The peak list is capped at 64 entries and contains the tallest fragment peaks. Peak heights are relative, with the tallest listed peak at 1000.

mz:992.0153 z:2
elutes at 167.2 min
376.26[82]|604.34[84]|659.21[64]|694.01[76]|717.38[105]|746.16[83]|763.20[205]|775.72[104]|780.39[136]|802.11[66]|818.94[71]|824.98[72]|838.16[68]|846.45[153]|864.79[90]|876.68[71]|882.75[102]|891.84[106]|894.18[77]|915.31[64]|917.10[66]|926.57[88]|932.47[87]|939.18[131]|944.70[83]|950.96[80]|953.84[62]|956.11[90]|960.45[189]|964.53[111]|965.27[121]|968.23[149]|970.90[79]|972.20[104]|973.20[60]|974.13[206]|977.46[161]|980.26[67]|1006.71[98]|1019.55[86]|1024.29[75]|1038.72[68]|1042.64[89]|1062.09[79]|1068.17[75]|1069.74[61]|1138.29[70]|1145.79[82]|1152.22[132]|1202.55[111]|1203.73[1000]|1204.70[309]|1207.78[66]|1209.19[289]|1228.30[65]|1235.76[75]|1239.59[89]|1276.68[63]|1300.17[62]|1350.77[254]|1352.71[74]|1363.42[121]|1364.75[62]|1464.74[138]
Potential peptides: {"MSNWNFPIFELVEK[TMT6plex]": "99%"}
Modified residues: a TMT 6/10/11-plex tag on K14 | Chemical formula: C91[13C]4H140N19[15N]O24S | Calculated monoisotopic mass: 1982.0175 Da | Explained intensity: 34% | Source protein: cGMP-inhibited 3',5'-cyclic phosphodiesterase 3B (PDE3B, Q13370) | Protein positions: 674-687 | Protein's organism: Homo sapiens | Residues whose order the peaks leave open: S2-W4, P7-F9, V12-E13
Peak identities: y_1 at 376.26 | y_3 at 604.34 | y_4 at 717.38 | b_6-NH3 at 763.20 | b_6 at 780.39 | y_5 at 846.45 | y_13++ at 926.57 | y_8 at 1203.73 | y_8 13C at 1204.70 | y_9 at 1350.77 | y_10 at 1464.74

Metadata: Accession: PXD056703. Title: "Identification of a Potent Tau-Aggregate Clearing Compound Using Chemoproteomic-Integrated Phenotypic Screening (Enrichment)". Organism(s): Homo sapiens. Experimental condition: strain: SH-SY5Y; material: cell lysate; extract: streptavidin enrichment of probe-labelled proteins. The proteins had been digested by trypsin. Acquisition details: instrument Orbitrap Fusion Lumos, fragmentation CID. Expect fragment mass errors of up to 0.5 m/z.